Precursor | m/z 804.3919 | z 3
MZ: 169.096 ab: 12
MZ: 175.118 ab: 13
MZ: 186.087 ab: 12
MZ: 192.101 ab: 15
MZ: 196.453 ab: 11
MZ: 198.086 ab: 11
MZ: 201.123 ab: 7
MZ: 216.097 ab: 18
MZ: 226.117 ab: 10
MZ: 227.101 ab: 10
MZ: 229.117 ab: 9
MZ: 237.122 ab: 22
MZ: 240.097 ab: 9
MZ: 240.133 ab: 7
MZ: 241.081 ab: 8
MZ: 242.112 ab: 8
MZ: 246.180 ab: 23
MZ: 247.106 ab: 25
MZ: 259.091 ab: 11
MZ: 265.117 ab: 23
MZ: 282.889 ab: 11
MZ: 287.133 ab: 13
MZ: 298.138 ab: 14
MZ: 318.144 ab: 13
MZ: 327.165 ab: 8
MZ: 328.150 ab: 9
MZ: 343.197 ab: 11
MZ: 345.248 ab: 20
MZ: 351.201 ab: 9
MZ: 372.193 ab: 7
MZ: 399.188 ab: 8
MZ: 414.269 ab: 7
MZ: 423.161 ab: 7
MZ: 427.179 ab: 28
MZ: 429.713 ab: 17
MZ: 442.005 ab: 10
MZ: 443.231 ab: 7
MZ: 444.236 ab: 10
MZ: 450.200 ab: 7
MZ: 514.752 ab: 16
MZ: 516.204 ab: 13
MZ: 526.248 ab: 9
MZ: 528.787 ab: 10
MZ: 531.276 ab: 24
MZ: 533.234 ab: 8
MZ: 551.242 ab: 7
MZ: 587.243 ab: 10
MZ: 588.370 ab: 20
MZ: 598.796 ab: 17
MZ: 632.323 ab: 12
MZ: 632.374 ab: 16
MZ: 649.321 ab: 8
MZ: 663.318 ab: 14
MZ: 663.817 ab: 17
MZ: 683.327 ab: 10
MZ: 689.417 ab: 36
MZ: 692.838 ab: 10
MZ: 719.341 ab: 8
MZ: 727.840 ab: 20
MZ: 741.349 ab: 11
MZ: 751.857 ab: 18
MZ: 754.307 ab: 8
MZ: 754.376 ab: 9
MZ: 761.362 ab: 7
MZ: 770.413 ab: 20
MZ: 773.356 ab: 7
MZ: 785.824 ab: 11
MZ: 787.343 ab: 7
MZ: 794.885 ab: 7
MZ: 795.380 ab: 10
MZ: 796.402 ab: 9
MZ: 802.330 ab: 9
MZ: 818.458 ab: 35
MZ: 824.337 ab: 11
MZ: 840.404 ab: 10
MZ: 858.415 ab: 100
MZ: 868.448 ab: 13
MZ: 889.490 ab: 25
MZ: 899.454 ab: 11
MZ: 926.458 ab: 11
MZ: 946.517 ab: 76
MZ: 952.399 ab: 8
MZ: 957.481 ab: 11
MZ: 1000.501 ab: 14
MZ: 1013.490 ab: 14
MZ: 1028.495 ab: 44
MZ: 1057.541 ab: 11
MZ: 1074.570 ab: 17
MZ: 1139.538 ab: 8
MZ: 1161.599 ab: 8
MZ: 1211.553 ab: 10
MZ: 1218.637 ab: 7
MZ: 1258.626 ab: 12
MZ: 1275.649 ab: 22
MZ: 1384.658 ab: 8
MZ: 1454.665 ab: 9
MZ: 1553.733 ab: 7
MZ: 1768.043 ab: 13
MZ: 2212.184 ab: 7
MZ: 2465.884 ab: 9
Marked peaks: {"y5": 531.276, "y6": 632.323, "y7": 761.362, "y8": 858.415, "y8^2": 429.713, "y9": 957.481, "b7": 770.413, "b8": 899.454, "b9": 1028.495, "b9^2": 514.752, "b11^2": 598.796, "b12^2": 663.318, "b13": 1454.665, "b13^2": 727.840, "b14": 1553.733, "y8-18": 840.404, "y13-18^2": 683.327, "a9": 1000.501, "int(EPA)": 298.138, "int(PET)": 328.150, "int(ETPA)": 399.188, "int(EEPA)": 427.179, "int(PAEEV)": 526.248, "b12^2+i": 663.817}
Interpretation: RKAEAVDEEPAEEVPETPASEK, probability 0.90
Elemental formula: C101H163N27O41; Share of listed intensity explained: 31%; Bond coverage: 10 of 21; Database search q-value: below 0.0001; From protein: Nucleolar protein 56 (NOP56, A0A671U415); Position in protein: 519-540; Protein's organism: Sparus aurata; Measured neutral mass: 2410.154 Da; Order taken from the database: R1-D7, P10-A11, P18-K22

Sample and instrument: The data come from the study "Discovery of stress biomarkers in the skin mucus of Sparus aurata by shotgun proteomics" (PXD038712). The analysed material came from Sparus aurata. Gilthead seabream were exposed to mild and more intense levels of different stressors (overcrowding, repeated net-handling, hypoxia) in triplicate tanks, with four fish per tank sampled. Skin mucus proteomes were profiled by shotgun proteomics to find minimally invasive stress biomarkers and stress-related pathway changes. Conditions of this sample: material: skin mucus; treatment: hypoxia. Proteins were proteolysed with trypsin. Mass spectrometer used: Q Exactive.